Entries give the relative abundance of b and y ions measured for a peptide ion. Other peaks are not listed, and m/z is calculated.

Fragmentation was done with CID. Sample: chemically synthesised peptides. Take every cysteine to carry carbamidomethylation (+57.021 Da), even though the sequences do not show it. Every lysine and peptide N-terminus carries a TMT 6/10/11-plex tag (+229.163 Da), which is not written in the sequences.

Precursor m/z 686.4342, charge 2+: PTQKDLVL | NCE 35
- 428.2707 [1] (b2+)
- 457.2972 [4] (b4++)
- 514.8107 [100] (b5++)
- 556.3292 [2] (b3+)
- 571.3527 [46] (b6++)
- 620.8869 [40] (b7++)
- 816.5392 [2] (y5+)
- 944.5978 [2] (y6+)
- 1045.6455 [1] (y7+)

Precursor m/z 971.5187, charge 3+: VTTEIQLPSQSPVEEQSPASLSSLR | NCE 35
- 329.2386 [2] (b1+)
- 331.6952 [2] (y6++)
- 367.2138 [2] (y7++)
- 375.2350 [9] (y3+)
- 415.7402 [2] (y8++)
- 430.2863 [5] (b2+)
- 459.2562 [6] (y9++)
- 462.2671 [15] (y4+)
- 523.2855 [3] (y10++)
- 531.3340 [3] (b3+)
- 575.3511 [6] (y5+)
- 587.8068 [6] (y11++)
- 660.3766 [13] (b4+)
- 662.3832 [13] (y6+)
- 701.8622 [7] (y13++)
- 733.4203 [10] (y7+)
- 750.3887 [18] (y14++)
- 773.4606 [19] (b5+)
- 793.9047 [22] (y15++)
- 830.4730 [44] (y8+)
- 857.9340 [15] (y16++)
- 901.5192 [34] (b6+)
- 917.5051 [35] (y9+)
- 949.9763 [86] (y18++)
- 1006.5184 [20] (y19++)
- 1014.6033 [100] (b7+)
- 1045.5636 [12] (y10+)
- 1070.5476 [18] (y20++)
- 1111.6560 [6] (b8+)
- 1127.0897 [14] (y21++)
- 1174.6062 [13] (y11+)
- 1191.6110 [6] (y22++)
- 1198.6881 [9] (b9+)
- 1242.1349 [5] (y23++)
- 1292.6587 [9] (y24++)
- 1303.6488 [10] (y12+)
- 1326.7467 [18] (b10+)
- 1402.7173 [2] (y13+)
- 1413.7787 [19] (b11+)
- 1499.7700 [13] (y14+)
- 1510.8314 [2] (b12+)
- 1586.8020 [6] (y15+)
- 1609.8999 [5] (b13+)
- 1714.8606 [2] (y16+)
- 1738.9425 [2] (b14+)
- 1801.8927 [1] (y17+)
- 1898.9454 [3] (y18+)
- 1996.0436 [1] (b16+)

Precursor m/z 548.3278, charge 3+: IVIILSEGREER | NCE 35
- 175.1190 [18] (y1+)
- 295.1562 [1] (y4++)
- 304.1616 [64] (y2+)
- 323.6670 [40] (y5++)
- 343.2543 [12] (b1+)
- 388.1883 [2] (y6++)
- 431.7043 [2] (y7++)
- 433.2041 [6] (y3+)
- 442.3227 [14] (b2+)
- 488.2463 [3] (y8++)
- 555.4067 [25] (b3+)
- 601.3304 [5] (y10++)
- 605.8896 [23] (b9++)
- 646.3267 [2] (y5+)
- 650.8646 [14] (y11++)
- 668.4908 [35] (b4+)
- 670.4109 [100] (b10++)
- 734.9323 [74] (b11++)
- 781.5749 [10] (b5+)
- 862.4013 [3] (y7+)
- 868.6069 [4] (b6+)
- 997.6495 [7] (b7+)

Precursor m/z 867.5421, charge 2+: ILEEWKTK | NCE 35
- 343.2543 [45] (b1+)
- 376.2757 [25] (y1+)
- 456.3383 [34] (b2+)
- 477.3234 [36] (y2+)
- 510.8340 [31] (y4++)
- 575.3552 [39] (y5++)
- 585.3809 [76] (b3+)
- 629.3840 [15] (b6++)
- 639.8765 [16] (y6++)
- 679.9078 [11] (b7++)
- 696.4186 [52] (y7++)
- 714.4235 [83] (b4+)
- 834.5813 [63] (y3+)
- 900.5028 [20] (b5+)
- 1020.6606 [100] (y4+)
- 1149.7032 [62] (y5+)
- 1257.7607 [37] (b6+)
- 1278.7458 [51] (y6+)
- 1358.8083 [17] (b7+)
- 1391.8298 [86] (y7+)

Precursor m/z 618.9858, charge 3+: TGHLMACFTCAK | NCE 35
- 263.1528 [9] (b3++)
- 304.1754 [6] (y3++)
- 319.6948 [37] (b4++)
- 331.2179 [2] (b1+)
- 354.6992 [9] (y4++)
- 376.2757 [100] (y1+)
- 385.2151 [26] (b5++)
- 388.2393 [3] (b2+)
- 420.7336 [42] (b6++)
- 428.2334 [6] (y5++)
- 447.3128 [65] (y2+)
- 500.7489 [63] (b7++)
- 508.2487 [9] (y6++)
- 525.2983 [36] (b3+)
- 543.7673 [8] (y7++)
- 574.2831 [38] (b8++)
- 607.3435 [97] (y3+)
- 609.2875 [45] (y8++)
- 624.8069 [9] (b9++)
- 638.3823 [22] (b4+)
- 665.8296 [12] (y9++)
- 704.8223 [26] (b10++)
- 708.3912 [84] (y4+)
- 734.3591 [7] (y10++)
- 740.3409 [43] (b11++)
- 762.8698 [5] (y11++)
- 769.4228 [39] (b5+)
- 840.4599 [36] (b6+)
- 855.4596 [33] (y5+)
- 1000.4906 [7] (b7+)
- 1015.4902 [12] (y6+)
- 1086.5273 [8] (y7+)
- 1147.5590 [6] (b8+)
- 1248.6067 [2] (b9+)

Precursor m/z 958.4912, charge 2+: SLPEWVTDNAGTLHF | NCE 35
- 303.1452 [18] (y2+)
- 317.2022 [12] (b1+)
- 416.2292 [21] (y3+)
- 430.2863 [36] (b2+)
- 488.2302 [2] (y9++)
- 517.2769 [5] (y4+)
- 527.3391 [2] (b3+)
- 574.2984 [9] (y5+)
- 630.8040 [1] (y11++)
- 645.3355 [7] (y6+)
- 656.3817 [32] (b4+)
- 743.8517 [6] (y13++)
- 759.3784 [36] (y7+)
- 800.3937 [13] (y14++)
- 842.4610 [39] (b5+)
- 874.4053 [10] (y8+)
- 875.9517 [100] (b14++)
- 941.5294 [60] (b6+)
- 975.4531 [13] (y9+)
- 1042.5770 [16] (b7+)
- 1074.5215 [11] (y10+)
- 1157.6040 [68] (b8+)
- 1260.6007 [10] (y11+)
- 1271.6470 [16] (b9+)
- 1342.6841 [20] (b10+)
- 1389.6433 [1] (y12+)
- 1399.7056 [8] (b11+)
- 1486.6962 [27] (y13+)
- 1500.7532 [21] (b12+)
- 1599.7802 [4] (y14+)
- 1613.8373 [38] (b13+)